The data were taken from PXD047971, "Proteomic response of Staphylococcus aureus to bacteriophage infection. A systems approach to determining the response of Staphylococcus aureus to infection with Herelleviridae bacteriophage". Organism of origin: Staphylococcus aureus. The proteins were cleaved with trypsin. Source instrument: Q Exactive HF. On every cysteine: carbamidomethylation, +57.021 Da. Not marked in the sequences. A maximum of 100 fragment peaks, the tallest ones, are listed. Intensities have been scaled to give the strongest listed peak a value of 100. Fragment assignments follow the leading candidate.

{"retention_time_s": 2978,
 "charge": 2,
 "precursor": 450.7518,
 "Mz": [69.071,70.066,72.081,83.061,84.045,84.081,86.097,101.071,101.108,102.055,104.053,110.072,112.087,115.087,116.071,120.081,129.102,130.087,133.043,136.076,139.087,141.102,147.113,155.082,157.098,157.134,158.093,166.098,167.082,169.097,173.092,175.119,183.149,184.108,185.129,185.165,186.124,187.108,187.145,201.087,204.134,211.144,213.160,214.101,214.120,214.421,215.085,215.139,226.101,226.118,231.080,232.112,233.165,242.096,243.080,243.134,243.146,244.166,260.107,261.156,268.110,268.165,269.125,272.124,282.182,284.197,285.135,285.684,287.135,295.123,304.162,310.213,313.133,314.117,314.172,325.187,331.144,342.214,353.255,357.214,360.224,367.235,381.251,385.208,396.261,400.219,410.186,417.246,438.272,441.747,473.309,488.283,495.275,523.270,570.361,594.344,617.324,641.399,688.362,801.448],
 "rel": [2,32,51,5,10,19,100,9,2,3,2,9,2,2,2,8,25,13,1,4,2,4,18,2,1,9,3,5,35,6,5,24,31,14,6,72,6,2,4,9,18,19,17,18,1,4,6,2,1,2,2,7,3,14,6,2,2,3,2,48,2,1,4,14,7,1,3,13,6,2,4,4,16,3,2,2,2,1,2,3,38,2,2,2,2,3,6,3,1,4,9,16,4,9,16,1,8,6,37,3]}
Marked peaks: y1+ (147.113); y2+ (204.134); y3+ (261.156); y4+ (360.224); y5+ (473.309); y6+ (570.361); y6++ (285.684); y7+ (641.399); b2+ (260.107); b3+ (331.144); y1-H2O+ (129.102); y1-NH3+ (130.087); y2-H2O+ (186.124); y2-NH3+ (187.108); y3-H2O+ (243.146); y4-H2O+ (342.214); b2-H2O+ (242.096); b2-NH3+ (243.080); b3-H2O+ (313.133); b3-NH3+ (314.117); b4-H2O+ (410.186); b5-H2O+ (523.270); a1+ (101.071); a2+ (232.112); p-H2O++ (441.747); int AP-CO (141.102); int VG (157.098); int AP (169.097); int PI-CO (183.149); int IV-CO (185.165); int PI (211.144); int IV (213.160); int VGG (214.120); int API (282.182); int PIV (310.213); int PIVG (367.235); int APIV (381.251); immonium P (70.066); immonium V (72.081); immonium Q-NH3 (84.045); immonium K-NH3 (84.081); immonium L/I (86.097); immonium K (101.108); immonium M (104.053)
Candidate: QMAPIVGGK
Est. probability: 99%
Other possibilities: none close
Elemental formula: C39H69N11O11S
Theoretical neutral mass: 899.4899 Da
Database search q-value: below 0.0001
Protein: Alanine--tRNA ligase (alaS, P67010)
Organism: Staphylococcus aureus
Precursor neutral mass: 899.489 Da
Stretches of unproven order: Q1-M2